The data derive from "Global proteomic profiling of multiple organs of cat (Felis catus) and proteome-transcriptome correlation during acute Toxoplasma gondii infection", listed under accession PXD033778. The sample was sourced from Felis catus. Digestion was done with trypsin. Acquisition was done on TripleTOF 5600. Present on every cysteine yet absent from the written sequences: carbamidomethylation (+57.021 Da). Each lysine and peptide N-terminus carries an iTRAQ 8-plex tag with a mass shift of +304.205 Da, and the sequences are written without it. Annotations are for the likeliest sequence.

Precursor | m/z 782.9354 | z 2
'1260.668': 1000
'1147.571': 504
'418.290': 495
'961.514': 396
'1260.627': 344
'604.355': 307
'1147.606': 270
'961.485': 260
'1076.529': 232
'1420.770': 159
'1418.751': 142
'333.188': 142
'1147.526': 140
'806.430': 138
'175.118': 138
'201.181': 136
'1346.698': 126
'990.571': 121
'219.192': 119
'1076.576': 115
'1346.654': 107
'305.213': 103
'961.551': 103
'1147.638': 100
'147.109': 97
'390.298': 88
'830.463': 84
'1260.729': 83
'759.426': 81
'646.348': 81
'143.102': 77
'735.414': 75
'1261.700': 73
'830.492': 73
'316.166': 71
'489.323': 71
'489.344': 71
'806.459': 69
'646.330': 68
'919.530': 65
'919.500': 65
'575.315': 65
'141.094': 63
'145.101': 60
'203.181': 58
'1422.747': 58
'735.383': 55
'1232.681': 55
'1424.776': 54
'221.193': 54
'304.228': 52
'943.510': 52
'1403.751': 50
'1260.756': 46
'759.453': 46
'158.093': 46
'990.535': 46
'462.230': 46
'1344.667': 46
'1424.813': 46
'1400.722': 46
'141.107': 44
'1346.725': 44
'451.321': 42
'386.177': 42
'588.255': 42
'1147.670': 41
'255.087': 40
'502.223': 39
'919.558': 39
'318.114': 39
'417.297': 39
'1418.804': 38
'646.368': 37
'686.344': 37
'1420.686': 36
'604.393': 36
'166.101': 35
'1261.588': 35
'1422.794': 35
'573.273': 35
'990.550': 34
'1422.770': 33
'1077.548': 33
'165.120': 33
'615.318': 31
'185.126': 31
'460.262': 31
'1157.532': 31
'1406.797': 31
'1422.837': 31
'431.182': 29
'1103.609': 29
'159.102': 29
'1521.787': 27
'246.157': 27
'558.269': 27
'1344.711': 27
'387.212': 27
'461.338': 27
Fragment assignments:
ion	m/z
y1+ +R	175.118
y2+ +A	246.157
y3+ +S	333.188
y4+ +E	462.230
y5+ +L	575.315
y6+ +A	646.348
y7+ +L	759.426
y8+ +A	830.463
y9+ +M	961.514
y10+ +D	1076.529
y11+ +A	1147.571
b1+ +L	418.290
b2+ +A	489.323
b3+ +D	604.355
b4+ +M	735.414
b5+ +A	806.430
b6+ +L	919.530
b7+ +A	990.550
b9+ +LE	1232.681
y1-NH3+	158.093
y3-NH3+	316.166
y9-H2O+	943.510
a1+	390.298
a2+	461.338
tag ion	305.213
Candidate: LADMALALESAR
Match confidence: high, 99%
Other contenders: none close
PTMs: only the fixed ones; Calculated mass: 1563.8597 Da; Error: -2.2 ppm; Backbone bonds with an ion: 11 of 11; Order not shown by the fragments: none